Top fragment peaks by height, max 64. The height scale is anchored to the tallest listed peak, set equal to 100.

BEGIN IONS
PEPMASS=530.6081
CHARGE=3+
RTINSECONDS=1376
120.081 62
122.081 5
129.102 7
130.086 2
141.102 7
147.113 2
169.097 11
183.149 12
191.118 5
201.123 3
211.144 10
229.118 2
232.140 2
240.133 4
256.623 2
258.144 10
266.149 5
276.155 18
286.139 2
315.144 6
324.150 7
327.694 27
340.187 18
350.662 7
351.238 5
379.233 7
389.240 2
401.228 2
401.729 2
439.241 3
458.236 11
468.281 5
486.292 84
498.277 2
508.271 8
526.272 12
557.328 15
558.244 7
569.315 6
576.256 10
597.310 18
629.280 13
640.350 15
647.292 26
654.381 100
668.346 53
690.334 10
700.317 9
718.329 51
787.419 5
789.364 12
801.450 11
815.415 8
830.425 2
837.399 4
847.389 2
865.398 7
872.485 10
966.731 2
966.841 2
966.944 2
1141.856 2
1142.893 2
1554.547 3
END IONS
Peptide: NLFIDDEEKLPEK [0.75] or NLFIDDEEKPLEK [0.10]
Neutral mass: 1588.802 Da
Fragment assignments for the leading candidate: y1 at 147.11 | y2 at 276.16 | y4 at 486.29 | y7 at 872.49 | b6 at 718.33 | b7 at 847.39 | y1-H2O at 129.10 | y1-NH3 at 130.09 | y2-H2O at 258.14 | y4-H2O at 468.28 | b6-H2O at 700.32 | internal LPE at 340.19 | F immonium at 120.08

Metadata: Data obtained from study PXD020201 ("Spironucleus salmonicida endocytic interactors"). This one is from Spironucleus salmonicida. Conditions of this sample: extract: native anti-HA co-immunoprecipitation eluate. Protein digestion was performed with trypsin. Instrument: Orbitrap Fusion Lumos.